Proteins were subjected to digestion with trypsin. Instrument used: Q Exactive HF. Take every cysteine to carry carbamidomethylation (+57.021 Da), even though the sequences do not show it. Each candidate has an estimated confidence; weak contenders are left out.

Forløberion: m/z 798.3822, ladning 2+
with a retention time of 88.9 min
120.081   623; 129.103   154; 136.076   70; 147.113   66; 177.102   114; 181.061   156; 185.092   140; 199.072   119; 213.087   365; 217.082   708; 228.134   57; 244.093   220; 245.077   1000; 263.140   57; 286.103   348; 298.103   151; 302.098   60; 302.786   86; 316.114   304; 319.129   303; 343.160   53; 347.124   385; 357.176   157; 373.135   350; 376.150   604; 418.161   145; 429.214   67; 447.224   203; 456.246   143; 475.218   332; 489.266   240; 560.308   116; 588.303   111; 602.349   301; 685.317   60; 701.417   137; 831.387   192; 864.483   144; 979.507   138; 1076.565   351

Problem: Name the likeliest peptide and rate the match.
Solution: DEAGFPDYVLNEVK
Posterior probability: 99%

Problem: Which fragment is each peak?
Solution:
- 147.113: y1
- 489.266: y4
- 602.349: y5
- 701.417: y6
- 864.483: y7
- 979.507: y8
- 1076.565: y9
- 245.077: b2
- 316.114: b3
- 373.135: b4
- 129.103: y1-H2O
- 298.103: b3-H2O
- 217.082: a2
- 185.092: int PD-CO
- 213.087: int PD
- 228.134: int LN
- 244.093: int NE
- 263.140: int YV
- 343.160: int NEV
- 357.176: int LNE
- 376.150: int PDY
- 456.246: int VLNE
- 475.218: int PDYV
- 588.303: int PDYVL
- 120.081: immonium F
- 136.076: immonium Y

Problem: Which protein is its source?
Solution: ATP-dependent RNA helicase DBP2 (DBP2, P24783), residues 116 to 129.

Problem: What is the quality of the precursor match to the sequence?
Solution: Against the calculated m/z of 798.3830, the error is -1.0 ppm.

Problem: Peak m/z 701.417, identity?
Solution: The signal at m/z 701.417 is annotated y6: the last 6 residues (VLNEVK), charge 1+.